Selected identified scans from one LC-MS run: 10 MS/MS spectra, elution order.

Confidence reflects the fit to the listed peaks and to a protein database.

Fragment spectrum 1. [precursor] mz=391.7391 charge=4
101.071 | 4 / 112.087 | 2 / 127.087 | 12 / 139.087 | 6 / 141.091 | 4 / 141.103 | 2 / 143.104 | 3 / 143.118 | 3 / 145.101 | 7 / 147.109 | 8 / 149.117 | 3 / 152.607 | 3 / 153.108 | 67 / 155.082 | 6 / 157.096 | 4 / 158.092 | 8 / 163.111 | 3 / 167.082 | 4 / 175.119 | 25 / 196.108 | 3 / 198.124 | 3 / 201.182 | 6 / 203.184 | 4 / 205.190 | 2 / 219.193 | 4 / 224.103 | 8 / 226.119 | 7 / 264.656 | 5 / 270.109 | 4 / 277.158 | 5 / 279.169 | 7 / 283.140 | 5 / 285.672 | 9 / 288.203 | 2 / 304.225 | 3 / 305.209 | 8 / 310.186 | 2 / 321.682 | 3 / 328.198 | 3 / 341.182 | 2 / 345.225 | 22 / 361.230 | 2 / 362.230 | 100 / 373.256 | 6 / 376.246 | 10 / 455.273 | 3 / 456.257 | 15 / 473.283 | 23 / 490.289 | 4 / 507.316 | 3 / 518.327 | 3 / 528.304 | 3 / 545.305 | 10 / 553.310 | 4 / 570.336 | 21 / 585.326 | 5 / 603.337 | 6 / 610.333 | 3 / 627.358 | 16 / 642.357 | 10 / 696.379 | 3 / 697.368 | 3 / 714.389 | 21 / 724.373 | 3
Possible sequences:
* (+304.21)-ANK(+304.21)PGDVVR, 90%
Matched peaks:
m/z 175.119: y1
m/z 373.256: y3
m/z 545.305: y5
m/z 642.357: y6
m/z 321.682: y6(2+)
m/z 376.246: b1
m/z 490.289: b2
m/z 158.092: y1-NH3
m/z 112.087: immonium R-NH3
Likely interfering peptide: (+304.21)-GPSGPQGIR (3+), giving y2 288.203, y3 345.225, y4 473.283, y5 570.336, b4 603.337, y6 627.358, y7 714.389

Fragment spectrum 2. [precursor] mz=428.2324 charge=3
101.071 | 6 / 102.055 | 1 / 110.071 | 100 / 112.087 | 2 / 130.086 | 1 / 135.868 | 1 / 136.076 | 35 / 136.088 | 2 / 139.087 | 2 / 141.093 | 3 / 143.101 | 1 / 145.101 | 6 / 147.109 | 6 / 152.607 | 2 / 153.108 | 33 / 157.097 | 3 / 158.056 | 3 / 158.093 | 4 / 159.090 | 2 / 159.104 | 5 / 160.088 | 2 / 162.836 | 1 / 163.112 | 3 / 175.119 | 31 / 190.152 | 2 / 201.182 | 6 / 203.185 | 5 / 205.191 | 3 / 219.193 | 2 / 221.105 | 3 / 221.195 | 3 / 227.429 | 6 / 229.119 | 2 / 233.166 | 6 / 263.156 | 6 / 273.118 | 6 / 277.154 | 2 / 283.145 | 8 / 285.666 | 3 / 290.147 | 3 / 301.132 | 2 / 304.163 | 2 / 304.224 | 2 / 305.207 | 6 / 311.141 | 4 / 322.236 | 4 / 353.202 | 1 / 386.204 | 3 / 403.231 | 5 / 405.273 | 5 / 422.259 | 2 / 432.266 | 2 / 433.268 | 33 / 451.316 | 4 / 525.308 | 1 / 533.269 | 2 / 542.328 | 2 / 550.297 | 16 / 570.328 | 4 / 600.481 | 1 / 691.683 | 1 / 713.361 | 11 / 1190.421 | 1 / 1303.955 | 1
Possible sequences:
* (+304.21)-QHYFIDR, 99%
Matched peaks:
m/z 175.119: y1
m/z 290.147: y2
m/z 403.231: y3
m/z 550.297: y4
m/z 713.361: y5
m/z 433.268: b1
m/z 570.328: b2
m/z 285.666: b2(2+)
m/z 158.093: y1-NH3
m/z 273.118: y2-NH3
m/z 386.204: y3-NH3
m/z 533.269: y4-NH3
m/z 277.154: b2-NH3(2+)
m/z 405.273: a1
m/z 542.328: a2
m/z 229.119: ID internal
m/z 283.145: YF-CO internal
m/z 311.141: YF internal
m/z 101.071: immonium Q
m/z 110.071: immonium H
m/z 112.087: immonium R-NH3
m/z 136.076: immonium Y

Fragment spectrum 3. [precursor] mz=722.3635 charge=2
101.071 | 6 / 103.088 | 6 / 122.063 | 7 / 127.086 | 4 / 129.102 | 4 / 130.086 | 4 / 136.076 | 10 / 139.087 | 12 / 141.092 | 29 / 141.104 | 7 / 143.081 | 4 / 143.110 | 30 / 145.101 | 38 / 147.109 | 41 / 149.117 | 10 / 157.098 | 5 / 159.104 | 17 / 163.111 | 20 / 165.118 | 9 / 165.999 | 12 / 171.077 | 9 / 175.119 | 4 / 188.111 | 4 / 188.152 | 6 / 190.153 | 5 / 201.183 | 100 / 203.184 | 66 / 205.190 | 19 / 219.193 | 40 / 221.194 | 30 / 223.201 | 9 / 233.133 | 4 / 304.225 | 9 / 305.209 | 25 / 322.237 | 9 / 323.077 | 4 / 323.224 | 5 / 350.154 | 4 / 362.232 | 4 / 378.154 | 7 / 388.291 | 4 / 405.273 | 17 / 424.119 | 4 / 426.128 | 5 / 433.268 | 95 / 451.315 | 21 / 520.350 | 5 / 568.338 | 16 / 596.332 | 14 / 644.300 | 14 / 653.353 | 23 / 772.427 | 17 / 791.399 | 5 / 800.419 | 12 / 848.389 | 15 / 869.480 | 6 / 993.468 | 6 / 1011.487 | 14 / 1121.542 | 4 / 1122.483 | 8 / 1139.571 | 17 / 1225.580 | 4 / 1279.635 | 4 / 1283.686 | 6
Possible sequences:
* (+304.21)-QYGFAWPDR, 90%
Matched peaks:
m/z 175.119: y1
m/z 791.399: y6
m/z 848.389: y7
m/z 1011.487: y8
m/z 433.268: b1
m/z 596.332: b2
m/z 653.353: b3
m/z 800.419: b4
m/z 993.468: y8-H2O
m/z 405.273: a1
m/z 568.338: a2
m/z 772.427: a4
m/z 101.071: immonium Q
m/z 136.076: immonium Y
m/z 305.209: intact tag

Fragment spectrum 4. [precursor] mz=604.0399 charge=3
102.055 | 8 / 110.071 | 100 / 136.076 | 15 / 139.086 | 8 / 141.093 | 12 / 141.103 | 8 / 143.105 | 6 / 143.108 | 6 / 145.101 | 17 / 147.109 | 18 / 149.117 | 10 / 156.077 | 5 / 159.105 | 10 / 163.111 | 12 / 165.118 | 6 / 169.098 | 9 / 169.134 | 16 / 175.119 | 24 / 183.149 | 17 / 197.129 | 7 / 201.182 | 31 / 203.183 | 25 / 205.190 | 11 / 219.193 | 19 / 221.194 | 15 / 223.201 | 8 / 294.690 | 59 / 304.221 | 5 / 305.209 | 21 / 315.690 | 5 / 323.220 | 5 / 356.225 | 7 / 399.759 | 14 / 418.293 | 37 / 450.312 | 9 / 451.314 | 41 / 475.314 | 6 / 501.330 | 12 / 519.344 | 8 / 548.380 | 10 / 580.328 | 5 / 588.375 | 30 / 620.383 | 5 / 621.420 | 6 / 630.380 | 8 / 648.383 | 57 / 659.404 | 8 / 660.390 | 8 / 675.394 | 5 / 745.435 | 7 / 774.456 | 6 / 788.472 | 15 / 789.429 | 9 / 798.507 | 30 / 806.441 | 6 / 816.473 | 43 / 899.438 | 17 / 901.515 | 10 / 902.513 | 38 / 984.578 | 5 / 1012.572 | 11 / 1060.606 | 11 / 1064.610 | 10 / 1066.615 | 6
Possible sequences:
* (+304.21)-LTEPAPVPIHK(+304.21), 99%
Matched peaks:
m/z 451.314: y1
m/z 588.375: y2
m/z 294.690: y2(2+)
m/z 798.507: y4
m/z 399.759: y4(2+)
m/z 418.293: b1
m/z 519.344: b2
m/z 648.383: b3
m/z 745.435: b4
m/z 816.473: b5
m/z 501.330: b2-H2O
m/z 620.383: a3
m/z 788.472: a5
m/z 141.103: PA-CO internal
m/z 169.098: PA internal
m/z 169.134: PV-CO internal
m/z 197.129: PV internal
m/z 102.055: immonium E
m/z 110.071: immonium H
m/z 305.209: intact tag

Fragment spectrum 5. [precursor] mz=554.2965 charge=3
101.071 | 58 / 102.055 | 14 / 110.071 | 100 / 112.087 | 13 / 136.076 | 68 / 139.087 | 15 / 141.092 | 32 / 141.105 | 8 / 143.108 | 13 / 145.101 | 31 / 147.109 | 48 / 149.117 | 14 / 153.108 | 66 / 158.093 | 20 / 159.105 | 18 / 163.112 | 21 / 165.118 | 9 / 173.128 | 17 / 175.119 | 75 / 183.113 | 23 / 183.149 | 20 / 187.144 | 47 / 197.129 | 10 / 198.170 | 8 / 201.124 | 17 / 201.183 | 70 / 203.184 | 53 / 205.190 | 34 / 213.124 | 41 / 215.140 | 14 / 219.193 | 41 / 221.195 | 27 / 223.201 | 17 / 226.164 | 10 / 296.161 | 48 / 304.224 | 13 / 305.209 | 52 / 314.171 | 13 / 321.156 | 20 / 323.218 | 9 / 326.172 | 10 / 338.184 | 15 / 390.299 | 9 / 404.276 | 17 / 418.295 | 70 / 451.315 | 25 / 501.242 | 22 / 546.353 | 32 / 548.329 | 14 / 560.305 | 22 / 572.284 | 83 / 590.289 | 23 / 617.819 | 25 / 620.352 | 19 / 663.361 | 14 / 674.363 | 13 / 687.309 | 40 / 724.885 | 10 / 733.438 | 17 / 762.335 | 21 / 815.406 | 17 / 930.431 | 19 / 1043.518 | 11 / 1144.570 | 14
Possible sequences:
* (+42.01)-AVTLDK(+304.21)DAYYR, 99%
Matched peaks:
m/z 175.119: y1
m/z 338.184: y2
m/z 501.242: y3
m/z 572.284: y4
m/z 687.309: y5
m/z 560.305: y6(2+)
m/z 617.819: y7(2+)
m/z 674.363: y8(2+)
m/z 724.885: y9(2+)
m/z 213.124: b2
m/z 314.171: b3
m/z 158.093: y1-NH3
m/z 321.156: y2-NH3
m/z 296.161: b3-H2O
m/z 663.361: DK(+304.21)D internal
m/z 112.087: immonium R-NH3
m/z 136.076: immonium Y

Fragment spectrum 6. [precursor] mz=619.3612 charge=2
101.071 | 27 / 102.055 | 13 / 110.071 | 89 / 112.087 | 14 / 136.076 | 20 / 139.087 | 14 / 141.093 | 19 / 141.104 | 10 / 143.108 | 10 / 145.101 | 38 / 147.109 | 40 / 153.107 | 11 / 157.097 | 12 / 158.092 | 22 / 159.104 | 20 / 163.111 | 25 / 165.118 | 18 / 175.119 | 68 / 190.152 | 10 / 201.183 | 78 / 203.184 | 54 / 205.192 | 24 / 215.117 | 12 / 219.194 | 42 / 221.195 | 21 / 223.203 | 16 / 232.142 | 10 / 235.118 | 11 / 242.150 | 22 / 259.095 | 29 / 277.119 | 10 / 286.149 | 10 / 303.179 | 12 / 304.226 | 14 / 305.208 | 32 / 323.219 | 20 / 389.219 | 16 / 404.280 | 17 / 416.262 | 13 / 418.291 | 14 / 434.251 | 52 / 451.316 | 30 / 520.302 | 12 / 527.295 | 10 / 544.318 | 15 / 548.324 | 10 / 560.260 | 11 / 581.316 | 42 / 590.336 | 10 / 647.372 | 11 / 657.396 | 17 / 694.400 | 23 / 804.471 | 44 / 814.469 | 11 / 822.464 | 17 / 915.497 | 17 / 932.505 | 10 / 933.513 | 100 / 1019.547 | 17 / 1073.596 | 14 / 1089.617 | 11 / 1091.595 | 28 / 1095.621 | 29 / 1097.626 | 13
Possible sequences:
* (+304.21)-EFIQLAGR, 99%
Matched peaks:
m/z 175.119: y1
m/z 232.142: y2
m/z 303.179: y3
m/z 416.262: y4
m/z 544.318: y5
m/z 657.396: y6
m/z 804.471: y7
m/z 434.251: b1
m/z 581.316: b2
m/z 694.400: b3
m/z 822.464: b4
m/z 158.092: y1-NH3
m/z 215.117: y2-NH3
m/z 286.149: y3-NH3
m/z 527.295: y5-NH3
m/z 242.150: LAG internal
m/z 389.219: FIQ internal
m/z 101.071: immonium Q
m/z 102.055: immonium E
m/z 112.087: immonium R-NH3

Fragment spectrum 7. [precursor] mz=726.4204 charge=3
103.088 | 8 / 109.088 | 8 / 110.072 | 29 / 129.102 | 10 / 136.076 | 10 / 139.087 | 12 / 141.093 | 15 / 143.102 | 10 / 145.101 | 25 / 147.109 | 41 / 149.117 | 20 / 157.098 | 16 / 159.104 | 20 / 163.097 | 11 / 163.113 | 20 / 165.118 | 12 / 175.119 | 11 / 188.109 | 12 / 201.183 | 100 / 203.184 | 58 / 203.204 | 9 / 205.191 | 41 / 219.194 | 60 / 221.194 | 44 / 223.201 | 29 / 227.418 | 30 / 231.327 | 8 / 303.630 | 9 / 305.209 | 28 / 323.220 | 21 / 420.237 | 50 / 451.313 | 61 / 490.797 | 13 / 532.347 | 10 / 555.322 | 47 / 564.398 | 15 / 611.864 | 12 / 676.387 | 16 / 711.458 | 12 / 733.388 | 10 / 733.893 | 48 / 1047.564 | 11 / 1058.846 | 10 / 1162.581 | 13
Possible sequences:
* (+304.21)-DK(+304.21)QELEDFIK(+304.21), 99%
Matched peaks:
m/z 451.313: y1
m/z 564.398: y2
m/z 711.458: y3
m/z 420.237: b1
m/z 490.797: b3(2+)
m/z 555.322: b4(2+)
m/z 611.864: b5(2+)
m/z 676.387: b6(2+)
m/z 733.893: b7(2+)
m/z 305.209: intact tag

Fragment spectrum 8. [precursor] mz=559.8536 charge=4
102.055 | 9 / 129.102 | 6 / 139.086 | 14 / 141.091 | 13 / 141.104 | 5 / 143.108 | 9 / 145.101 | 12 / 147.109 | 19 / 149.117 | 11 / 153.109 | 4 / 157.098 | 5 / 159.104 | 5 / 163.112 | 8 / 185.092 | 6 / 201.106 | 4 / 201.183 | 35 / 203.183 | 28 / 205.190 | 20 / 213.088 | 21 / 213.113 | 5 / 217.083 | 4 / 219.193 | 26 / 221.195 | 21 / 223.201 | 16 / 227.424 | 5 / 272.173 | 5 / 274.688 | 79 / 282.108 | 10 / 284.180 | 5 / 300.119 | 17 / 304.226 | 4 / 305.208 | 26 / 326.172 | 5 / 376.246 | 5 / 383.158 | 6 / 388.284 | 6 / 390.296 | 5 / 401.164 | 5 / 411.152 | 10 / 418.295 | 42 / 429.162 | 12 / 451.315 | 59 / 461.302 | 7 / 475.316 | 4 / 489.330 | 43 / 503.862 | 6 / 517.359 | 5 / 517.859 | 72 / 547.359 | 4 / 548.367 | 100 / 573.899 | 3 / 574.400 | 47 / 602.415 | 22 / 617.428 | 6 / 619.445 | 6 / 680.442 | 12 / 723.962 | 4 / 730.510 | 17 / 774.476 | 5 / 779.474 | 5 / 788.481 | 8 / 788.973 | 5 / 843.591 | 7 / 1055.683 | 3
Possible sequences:
* (+304.21)-LAIK(+304.21)LPDSEIPK(+304.21), 99%
Matched peaks:
m/z 451.315: y1
m/z 548.367: y2
m/z 274.688: y2(2+)
m/z 418.295: b1
m/z 489.330: b2
m/z 602.415: b3
m/z 517.859: b4(2+)
m/z 574.400: b5(2+)
m/z 680.442: b7(2+)
m/z 723.962: b8(2+)
m/z 788.481: b9(2+)
m/z 779.474: b9-H2O(2+)
m/z 390.296: a1
m/z 282.108: PDS-H2O internal
m/z 300.119: PDS internal
m/z 429.162: PDSE internal
m/z 617.428: AIK(+304.21) internal
m/z 730.510: AIK(+304.21)L internal
m/z 102.055: immonium E
m/z 305.208: intact tag

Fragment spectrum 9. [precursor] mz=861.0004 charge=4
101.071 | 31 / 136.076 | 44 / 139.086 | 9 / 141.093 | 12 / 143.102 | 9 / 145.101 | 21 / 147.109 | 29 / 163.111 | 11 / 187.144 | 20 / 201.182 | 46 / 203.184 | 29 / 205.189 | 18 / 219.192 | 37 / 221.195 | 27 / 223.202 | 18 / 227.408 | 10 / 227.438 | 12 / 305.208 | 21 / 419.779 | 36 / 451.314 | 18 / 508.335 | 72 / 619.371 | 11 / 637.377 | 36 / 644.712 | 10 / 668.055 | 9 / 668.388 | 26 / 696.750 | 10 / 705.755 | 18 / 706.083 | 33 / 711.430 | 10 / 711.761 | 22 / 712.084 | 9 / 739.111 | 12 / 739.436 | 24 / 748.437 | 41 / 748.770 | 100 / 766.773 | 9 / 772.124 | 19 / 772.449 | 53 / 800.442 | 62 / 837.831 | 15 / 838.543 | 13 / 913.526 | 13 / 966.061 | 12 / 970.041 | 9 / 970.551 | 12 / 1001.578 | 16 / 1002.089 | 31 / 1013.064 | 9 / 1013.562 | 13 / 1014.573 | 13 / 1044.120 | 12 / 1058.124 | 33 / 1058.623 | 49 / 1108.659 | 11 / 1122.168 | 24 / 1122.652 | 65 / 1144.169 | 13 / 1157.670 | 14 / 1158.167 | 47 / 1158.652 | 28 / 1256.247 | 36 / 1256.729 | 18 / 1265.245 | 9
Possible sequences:
* (+304.21)-TK(+304.21)PVTGNLRPEEALQALTIYEGK(+304.21), 99%
Matched peaks:
m/z 451.314: y1
m/z 508.335: y2
m/z 637.377: y3
m/z 800.442: y4
m/z 913.526: y5
m/z 1014.573: y6
m/z 419.779: b2(2+)
m/z 966.061: b12(2+)
m/z 1001.578: b13(2+)
m/z 668.055: b13(3+)
m/z 1058.124: b14(2+)
m/z 705.755: b14(3+)
m/z 1122.168: b15(2+)
m/z 748.437: b15(3+)
m/z 1157.670: b16(2+)
m/z 772.124: b16(3+)
m/z 619.371: y3-H2O
m/z 711.430: y10-H2O(2+)
m/z 101.071: immonium Q
m/z 136.076: immonium Y
m/z 748.770: b15(3+) 13C
m/z 1058.623: b14(2+) 13C

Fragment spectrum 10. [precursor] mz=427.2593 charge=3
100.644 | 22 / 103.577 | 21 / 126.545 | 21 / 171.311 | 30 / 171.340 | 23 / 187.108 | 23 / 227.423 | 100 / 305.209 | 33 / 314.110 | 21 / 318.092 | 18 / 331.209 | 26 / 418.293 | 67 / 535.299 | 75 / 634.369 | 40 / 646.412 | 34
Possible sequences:
* (+304.21)-ILDVGFVGR, 99%
Matched peaks:
m/z 331.209: y3
m/z 535.299: y5
m/z 634.369: y6
m/z 418.293: b1
m/z 646.412: b3

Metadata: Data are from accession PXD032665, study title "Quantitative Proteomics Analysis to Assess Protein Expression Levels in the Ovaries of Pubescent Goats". The specimen is from Capra hircus. Sample conditions: strain: Anhui white goat; material: ovary; itraq mix: prepubertal and pubertal ovaries. Protease: trypsin. The peptides were measured on Q Exactive HF.